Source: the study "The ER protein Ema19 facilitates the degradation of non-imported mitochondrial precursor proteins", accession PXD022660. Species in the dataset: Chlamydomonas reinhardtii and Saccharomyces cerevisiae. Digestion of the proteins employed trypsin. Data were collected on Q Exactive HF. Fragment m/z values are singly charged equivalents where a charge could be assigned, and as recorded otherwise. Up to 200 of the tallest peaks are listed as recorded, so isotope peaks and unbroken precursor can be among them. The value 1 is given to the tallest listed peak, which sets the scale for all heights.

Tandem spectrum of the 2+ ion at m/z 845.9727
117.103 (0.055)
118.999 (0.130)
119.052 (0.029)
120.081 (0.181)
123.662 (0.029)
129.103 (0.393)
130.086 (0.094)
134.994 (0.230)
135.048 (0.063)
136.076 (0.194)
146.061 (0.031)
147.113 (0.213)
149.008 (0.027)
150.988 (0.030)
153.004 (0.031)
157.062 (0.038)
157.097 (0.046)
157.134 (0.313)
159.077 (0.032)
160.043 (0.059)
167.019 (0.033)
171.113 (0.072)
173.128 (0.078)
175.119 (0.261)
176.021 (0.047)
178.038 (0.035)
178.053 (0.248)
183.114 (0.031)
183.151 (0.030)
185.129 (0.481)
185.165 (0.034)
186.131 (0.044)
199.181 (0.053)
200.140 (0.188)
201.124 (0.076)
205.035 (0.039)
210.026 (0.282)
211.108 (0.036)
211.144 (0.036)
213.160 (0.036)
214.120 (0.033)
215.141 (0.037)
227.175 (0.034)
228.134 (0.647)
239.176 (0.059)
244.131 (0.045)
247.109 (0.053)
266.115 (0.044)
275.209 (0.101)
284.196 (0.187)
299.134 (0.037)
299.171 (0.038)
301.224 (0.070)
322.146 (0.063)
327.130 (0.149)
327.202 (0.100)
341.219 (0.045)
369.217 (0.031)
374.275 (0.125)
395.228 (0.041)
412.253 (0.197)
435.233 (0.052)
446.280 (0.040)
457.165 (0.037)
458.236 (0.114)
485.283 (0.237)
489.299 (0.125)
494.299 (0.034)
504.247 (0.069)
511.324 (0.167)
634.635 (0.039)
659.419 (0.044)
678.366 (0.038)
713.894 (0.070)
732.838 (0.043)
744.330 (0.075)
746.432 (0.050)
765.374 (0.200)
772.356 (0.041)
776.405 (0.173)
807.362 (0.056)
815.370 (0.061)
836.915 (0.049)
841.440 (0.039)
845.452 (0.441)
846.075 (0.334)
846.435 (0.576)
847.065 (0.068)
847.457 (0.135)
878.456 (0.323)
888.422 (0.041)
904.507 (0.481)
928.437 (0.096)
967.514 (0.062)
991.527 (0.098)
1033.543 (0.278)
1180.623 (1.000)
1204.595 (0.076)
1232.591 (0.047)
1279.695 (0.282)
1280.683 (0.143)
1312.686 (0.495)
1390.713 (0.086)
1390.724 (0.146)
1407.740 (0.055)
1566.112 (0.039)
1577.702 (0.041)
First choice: AIVQVFEGTSGIDVKK
Confidence in the match: 99%
Chemical formula: C76H127N19O24
Monoisotopic mass: 1689.9301 Da
Bonds covered: 12 of 15
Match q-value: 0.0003
Source protein: V-type proton ATPase subunit B (VMA2, P16140)
Protein's organism: Saccharomyces cerevisiae
Neutral mass: 1689.931 Da
Stretches of unproven order: A1-I2, G8-T9, G11-I12
Assigned peaks: 147.113: y1 | 275.209: y2 | 374.275: y3 | 489.299: y4 | 659.419: y6 | 746.432: y7 | 904.507: y9 | 1033.543: y10 | 1180.623: y11 | 1279.695: y12 | 1407.740: y13 | 185.129: b2 | 284.196: b3 | 412.253: b4 | 511.324: b5 | 129.103: y1-H2O | 130.086: y1-NH3 | 1390.724: y13-NH3 | 395.228: b4-NH3 | 494.299: b5-NH3 | 157.134: a2 | 327.202: internal-VQV | 341.219: internal-IVQ | 504.247: internal-QVFE | 120.081: imm. F | 186.131: b2 iso1